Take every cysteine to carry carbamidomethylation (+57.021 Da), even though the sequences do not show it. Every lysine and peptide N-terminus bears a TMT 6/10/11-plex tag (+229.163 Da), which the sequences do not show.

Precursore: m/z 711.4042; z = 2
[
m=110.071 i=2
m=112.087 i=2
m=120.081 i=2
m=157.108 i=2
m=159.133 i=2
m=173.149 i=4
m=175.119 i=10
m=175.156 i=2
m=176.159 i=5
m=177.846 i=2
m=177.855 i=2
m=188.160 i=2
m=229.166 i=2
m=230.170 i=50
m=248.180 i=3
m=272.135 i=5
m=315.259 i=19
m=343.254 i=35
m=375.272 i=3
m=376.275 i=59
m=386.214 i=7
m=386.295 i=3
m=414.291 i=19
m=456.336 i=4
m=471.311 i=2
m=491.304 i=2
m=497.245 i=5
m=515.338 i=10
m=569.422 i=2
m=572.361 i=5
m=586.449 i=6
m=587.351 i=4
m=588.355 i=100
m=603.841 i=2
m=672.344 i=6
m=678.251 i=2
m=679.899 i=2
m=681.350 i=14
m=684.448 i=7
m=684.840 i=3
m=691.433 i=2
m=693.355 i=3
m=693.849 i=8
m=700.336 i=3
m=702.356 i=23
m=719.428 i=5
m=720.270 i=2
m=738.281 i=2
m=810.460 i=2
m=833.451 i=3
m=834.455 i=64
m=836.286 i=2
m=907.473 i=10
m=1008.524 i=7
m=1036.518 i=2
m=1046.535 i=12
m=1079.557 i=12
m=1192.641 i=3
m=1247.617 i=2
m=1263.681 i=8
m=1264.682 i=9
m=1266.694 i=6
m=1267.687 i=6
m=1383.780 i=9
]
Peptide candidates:
* IATGFDPDK: 99%
Modified residues: only the fixed ones
Chemical formula: C59[13C]8H106N12[15N]2O19
Calculated monoisotopic mass: 1420.7968 Da
Precursor error: -2.1 ppm
Intensity explained: 67%
Cleavages seen: 8 of 8
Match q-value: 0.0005
Measured neutral mass: 1420.794 Da
Order taken from the database: none
Fragment ions:
* 120.081 = imm(F)
* 230.170 = whole tag
* 315.259 = a1
* 343.254 = b1
* 376.275 = y1
* 386.295 = a2
* 414.291 = b2
* 491.304 = y2
* 515.338 = b3
* 572.361 = b4
* 588.355 = y3
* 691.433 = a5
* 719.428 = b5
* 834.455 = b6
* 907.473 = y6
* 1008.524 = y7
* 1046.535 = b8
* 1079.557 = y8

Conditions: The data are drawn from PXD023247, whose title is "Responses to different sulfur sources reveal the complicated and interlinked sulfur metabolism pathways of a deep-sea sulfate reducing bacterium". Derived from Oceanidesulfovibrio marinus. The digest was prepared with trypsin. Spectra were acquired by HCD fragmentation; the instrument was Q Exactive Plus.